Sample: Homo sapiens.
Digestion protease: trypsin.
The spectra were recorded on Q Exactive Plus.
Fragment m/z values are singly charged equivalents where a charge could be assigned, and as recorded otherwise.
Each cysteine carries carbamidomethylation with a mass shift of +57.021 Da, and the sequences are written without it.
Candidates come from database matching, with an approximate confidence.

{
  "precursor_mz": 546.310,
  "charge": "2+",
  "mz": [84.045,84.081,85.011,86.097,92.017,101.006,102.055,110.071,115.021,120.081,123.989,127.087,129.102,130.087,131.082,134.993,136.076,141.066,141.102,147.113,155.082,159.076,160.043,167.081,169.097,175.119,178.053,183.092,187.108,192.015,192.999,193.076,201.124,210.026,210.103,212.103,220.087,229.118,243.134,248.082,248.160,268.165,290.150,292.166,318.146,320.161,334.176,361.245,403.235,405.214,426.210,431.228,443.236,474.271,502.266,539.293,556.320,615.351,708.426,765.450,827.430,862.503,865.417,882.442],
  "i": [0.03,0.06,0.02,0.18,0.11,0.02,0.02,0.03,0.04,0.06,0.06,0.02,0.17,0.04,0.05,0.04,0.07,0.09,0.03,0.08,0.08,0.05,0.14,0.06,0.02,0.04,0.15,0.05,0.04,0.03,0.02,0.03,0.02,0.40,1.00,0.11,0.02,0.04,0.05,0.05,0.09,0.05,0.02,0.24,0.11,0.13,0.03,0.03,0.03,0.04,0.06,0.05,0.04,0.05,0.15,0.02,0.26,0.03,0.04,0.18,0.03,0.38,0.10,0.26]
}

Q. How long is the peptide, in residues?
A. Residues: 11.

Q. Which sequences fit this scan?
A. ASAPGYLAITK
Conf.: firm
Other possibilities: none found

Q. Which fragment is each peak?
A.
m/z 84.081: imm K-NH3
m/z 86.097: imm L/I
m/z 129.102: y1-H2O+
m/z 130.087: y1-NH3+
m/z 131.082: a2+
m/z 136.076: imm Y
m/z 141.066: b2-H2O+
m/z 147.113: y1+
m/z 159.076: b2+
m/z 212.103: b3-H2O+
m/z 248.160: y2+
m/z 318.146: internal PGY
m/z 334.176: internal GYL
m/z 361.245: y3+
m/z 405.214: internal GYLA
m/z 431.228: internal PGYL
m/z 502.266: internal PGYLA
m/z 615.351: internal PGYLAI
m/z 708.426: y6+
m/z 765.450: y7+
m/z 862.503: y8+